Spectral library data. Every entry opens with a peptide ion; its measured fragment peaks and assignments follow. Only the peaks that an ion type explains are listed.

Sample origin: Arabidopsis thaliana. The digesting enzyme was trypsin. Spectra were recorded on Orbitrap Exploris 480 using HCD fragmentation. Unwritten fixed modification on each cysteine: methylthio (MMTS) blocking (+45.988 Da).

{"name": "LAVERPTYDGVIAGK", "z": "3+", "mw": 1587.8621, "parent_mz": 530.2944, "productMz": [129.103, 130.087, 136.076, 147.113, 157.134, 185.129, 186.124, 201.124, 204.135, 211.108, 229.119, 275.172, 388.256, 544.346, 653.344, 702.879, 738.398, 1020.537, 1173.629, 1201.622], "RelativeIntensity": [939, 293, 149, 456, 999, 682, 117, 115, 620, 154, 81, 641, 226, 145, 272, 787, 734, 112, 173, 295], "assignment": ["y1-H2O", "y1-NH3", "immonium Y", "y1", "a2", "b2", "y2-H2O", "int. VE-CO", "y2", "int. VE-H2O", "int. VE", "y3", "y4", "y6", "y12++", "y13++", "y14++", "y10", "a11", "b11"]}
Certainty: secure, 99%

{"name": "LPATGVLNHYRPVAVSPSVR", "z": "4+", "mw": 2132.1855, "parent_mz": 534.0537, "productMz": [141.103, 145.097, 169.098, 173.093, 175.119, 183.150, 211.145, 229.640, 258.145, 270.146, 273.156, 327.167, 361.220, 426.236, 456.591, 458.273, 494.605, 505.784, 506.035, 532.300, 539.321, 545.305, 584.330, 615.853, 618.013, 641.692, 644.374, 674.043, 684.383, 715.412, 732.893, 733.396, 741.404, 789.433, 797.946, 847.481, 867.479, 875.992, 911.533, 918.005, 926.515, 953.526, 962.034], "RelativeIntensity": [769, 139, 597, 131, 280, 282, 190, 397, 135, 137, 148, 137, 157, 178, 172, 769, 80, 622, 670, 126, 102, 595, 317, 647, 740, 653, 175, 406, 598, 153, 89, 105, 859, 101, 999, 158, 93, 770, 284, 111, 750, 102, 432], "assignment": ["int. PA-CO", "int. AT-CO", "int. PA", "int. AT", "y1", "a2", "b2", "y4++", "int. TGV", "int. PAT", "y5++", "int. PATG", "y3", "int. PATGV", "y12+++", "y4", "y13+++", "y19++++", "y19++++ iso1", "y14+++", "b6", "y5", "y16+++", "y11++", "y17+++", "y18+++", "y6", "y19+++", "y12++", "y7", "y13-NH3++", "y13-NH3++ iso1", "y13++", "y14-NH3++", "y14++", "y15++", "y16-NH3++", "y16++", "y9", "y17-NH3++", "y17++", "y18-NH3++", "y18++"]}
Certainty: secure, 99%

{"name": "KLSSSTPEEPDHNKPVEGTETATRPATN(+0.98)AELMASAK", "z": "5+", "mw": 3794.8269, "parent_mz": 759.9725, "productMz": [129.103, 147.113, 218.151, 227.104, 242.187, 305.183, 356.146, 507.260, 586.323, 592.284, 604.332, 731.374, 756.374, 756.574, 756.773, 756.972, 757.171, 766.892, 775.879, 817.416, 820.425, 830.427, 875.777, 881.938, 932.460, 932.964, 946.466, 959.470, 960.972, 1025.494, 1064.848, 1065.179, 1123.554], "RelativeIntensity": [999, 121, 91, 86, 84, 106, 117, 97, 82, 79, 288, 201, 117, 456, 440, 311, 190, 275, 78, 567, 253, 329, 81, 305, 99, 124, 316, 238, 397, 210, 252, 564, 181], "assignment": ["y1-H2O", "y1", "y2", "int. PE", "b2", "y3", "int. PEE", "y5", "b6-H2O", "int. PDHNK", "b6", "y14++", "prec-H2O^5", "prec-NH3^5", "prec-NH3^5 iso1", "prec-NH3^5 iso2", "prec-NH3^5 iso3", "y15++", "b14++", "y16++", "y8", "b8", "y25+++", "y17++", "y18++", "y18++ iso1", "y27+++", "b9", "y19++", "y20++", "y30+++", "y30+++ iso1", "y22++"]}
Certainty: probable, 90%